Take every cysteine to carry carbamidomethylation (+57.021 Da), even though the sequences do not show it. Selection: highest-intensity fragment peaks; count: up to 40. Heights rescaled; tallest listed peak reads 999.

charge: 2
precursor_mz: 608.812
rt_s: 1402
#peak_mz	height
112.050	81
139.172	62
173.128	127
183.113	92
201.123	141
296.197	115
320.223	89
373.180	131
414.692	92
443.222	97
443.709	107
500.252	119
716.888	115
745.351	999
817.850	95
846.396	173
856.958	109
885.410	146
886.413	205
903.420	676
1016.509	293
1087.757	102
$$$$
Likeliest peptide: VTIGTPEENTR [0.90]
Formula: C50H85N15O20 | Calculated monoisotopic mass: 1215.6095 Da | Explained intensity: 72% | Bonds covered: 4 of 10 | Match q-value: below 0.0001 | Protein's organism: Ferrimicrobium acidiphilum | Neutral mass: 1215.609 Da | Order taken from the database: V1-T2, P6-R11
Labelled peaks:
173.128 → a2
183.113 → b2-H2O
201.123 → b2
296.197 → b3-H2O
373.180 → y6 2+
414.692 → y7-H2O 2+
745.351 → y6
846.396 → y7
885.410 → y8-H2O
903.420 → y8
1016.509 → y9

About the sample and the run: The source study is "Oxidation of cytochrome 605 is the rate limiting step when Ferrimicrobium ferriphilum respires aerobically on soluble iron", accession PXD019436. The sample is from Ferrimicrobium acidiphilum DSM 19497. The sample: strain: DSM 19497; material: cells. Digested with trypsin. Instrument = Orbitrap Fusion; fragmentation = HCD.